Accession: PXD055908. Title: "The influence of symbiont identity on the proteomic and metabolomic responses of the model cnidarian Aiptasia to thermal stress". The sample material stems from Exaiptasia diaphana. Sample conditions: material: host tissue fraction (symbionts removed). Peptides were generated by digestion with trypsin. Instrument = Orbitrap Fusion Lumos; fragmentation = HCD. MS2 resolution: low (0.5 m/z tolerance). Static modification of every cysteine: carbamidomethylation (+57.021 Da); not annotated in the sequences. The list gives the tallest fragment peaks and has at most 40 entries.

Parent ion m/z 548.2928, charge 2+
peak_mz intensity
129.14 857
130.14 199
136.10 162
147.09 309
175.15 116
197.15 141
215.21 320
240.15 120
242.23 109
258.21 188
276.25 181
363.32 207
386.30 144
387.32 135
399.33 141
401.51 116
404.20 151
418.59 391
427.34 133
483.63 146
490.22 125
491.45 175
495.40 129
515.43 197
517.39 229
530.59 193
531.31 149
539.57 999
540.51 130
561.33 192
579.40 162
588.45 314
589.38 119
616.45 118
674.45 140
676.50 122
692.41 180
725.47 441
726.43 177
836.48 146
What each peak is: 147.09: y1+ | 276.25: y2+ | 404.20: y3+ | 517.39: y4+ | 588.45: y5+ | 725.47: y6+ | 363.32: y6++ | 427.34: y7++ | 579.40: b5+ | 692.41: b6+ | 129.14: y1-H2O+ | 258.21: y2-H2O+ | 386.30: y3-H2O+ | 836.48: y7-NH3+ | 490.22: b4-H2O+ | 561.33: b5-H2O+ | 674.45: b6-H2O+ | 215.21: a2+ | 539.57: p-H2O++ | 589.38: y5+ isotope | 726.43: y6+ isotope
Candidate sequences: {"ELQHALQEK": "99%"}
Modified residues: none; Calculated mass: 1094.5720 Da; Error: -0.9 ppm; Explained intensity: 66%; Cleavages seen: 7 of 8; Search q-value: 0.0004; Neutral mass: 1094.571 Da; Residues whose order the peaks leave open: E1-L2